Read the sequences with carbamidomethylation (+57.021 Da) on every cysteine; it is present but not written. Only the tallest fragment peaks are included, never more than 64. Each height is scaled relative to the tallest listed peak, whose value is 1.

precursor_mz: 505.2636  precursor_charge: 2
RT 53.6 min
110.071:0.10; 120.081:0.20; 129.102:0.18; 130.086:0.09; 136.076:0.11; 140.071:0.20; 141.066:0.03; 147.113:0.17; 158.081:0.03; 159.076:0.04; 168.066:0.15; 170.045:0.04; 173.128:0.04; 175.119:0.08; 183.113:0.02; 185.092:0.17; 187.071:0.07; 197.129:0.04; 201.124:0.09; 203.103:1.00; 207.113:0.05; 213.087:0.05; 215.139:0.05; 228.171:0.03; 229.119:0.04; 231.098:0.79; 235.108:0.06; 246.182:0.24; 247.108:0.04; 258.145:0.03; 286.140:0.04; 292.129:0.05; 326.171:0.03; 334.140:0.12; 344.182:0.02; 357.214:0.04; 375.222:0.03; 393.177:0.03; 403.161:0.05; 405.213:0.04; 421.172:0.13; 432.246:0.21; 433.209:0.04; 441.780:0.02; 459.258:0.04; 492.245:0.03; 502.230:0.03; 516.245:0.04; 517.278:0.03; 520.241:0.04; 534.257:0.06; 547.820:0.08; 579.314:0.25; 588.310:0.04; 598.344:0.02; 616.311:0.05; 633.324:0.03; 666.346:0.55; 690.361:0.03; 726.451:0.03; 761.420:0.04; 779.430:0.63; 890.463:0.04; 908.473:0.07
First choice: TELSFGEVK (confidence 99%)
Formula: C45H72N10O16 | Theoretical neutral mass: 1008.5128 Da | Mass error: -0.1 ppm | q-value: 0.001 | From protein: Insulinase family protein (GQ588_05955, A0A857DJ78) | Organism: Dehalobacter restrictus | Neutral mass: 1008.513 Da | Order not fixed by the main ion series: none
Peak labels:
110.071:0.10 "?"; 120.081:0.20 "imm(F)"; 129.102:0.18 "y1-H2O+"; 130.086:0.09 "y1-NH3+"; 136.076:0.11 "?"; 140.071:0.20 "?"; 141.066:0.03 "?"; 147.113:0.17 "y1+"; 158.081:0.03 "?"; 159.076:0.04 "int. GE-CO"; 168.066:0.15 "?"; 170.045:0.04 "?"; 173.128:0.04 "int. LS-CO"; 175.119:0.08 "?"; 183.113:0.02 "int. LS-H2O"; 185.092:0.17 "?"; 187.071:0.07 "int. GE"; 197.129:0.04 "?"; 201.124:0.09 "int. LS"; 203.103:1.00 "a2+"; 207.113:0.05 "int. SF-CO"; 213.087:0.05 "b2-H2O+"; 215.139:0.05 "?"; 228.171:0.03 "y2-H2O+"; 229.119:0.04 "int. EV"; 231.098:0.79 "b2+"; 235.108:0.06 "int. SF"; 246.182:0.24 "y2+"; 247.108:0.04 "?"; 258.145:0.03 "?"; 286.140:0.04 "int. GEV"; 292.129:0.05 "int. SFG"; 326.171:0.03 "b3-H2O+"; 334.140:0.12 "int. FGE"; 344.182:0.02 "b3+"; 357.214:0.04 "y3-H2O+"; 375.222:0.03 "y3+"; 393.177:0.03 "?"; 403.161:0.05 "?"; 405.213:0.04 "int. LSFG"; 421.172:0.13 "int. SFGE"; 432.246:0.21 "y4+"; 433.209:0.04 "int. FGEV"; 441.780:0.02 "?"; 459.258:0.04 "?"; 492.245:0.03 "?"; 502.230:0.03 "?"; 516.245:0.04 "?"; 517.278:0.03 "?"; 520.241:0.04 "?"; 534.257:0.06 "?"; 547.820:0.08 "?"; 579.314:0.25 "y5+"; 588.310:0.04 "?"; 598.344:0.02 "?"; 616.311:0.05 "?"; 633.324:0.03 "?"; 666.346:0.55 "y6+"; 690.361:0.03 "?"; 726.451:0.03 "?"; 761.420:0.04 "y7-H2O+"; 779.430:0.63 "y7+"; 890.463:0.04 "y8-H2O+"; 908.473:0.07 "y8+"

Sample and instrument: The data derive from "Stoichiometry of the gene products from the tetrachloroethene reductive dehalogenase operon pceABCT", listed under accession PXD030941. Material from Dehalobacter restrictus was analysed. enzyme=trypsin. MS2 spectra: HCD, acquired on Orbitrap Exploris 480.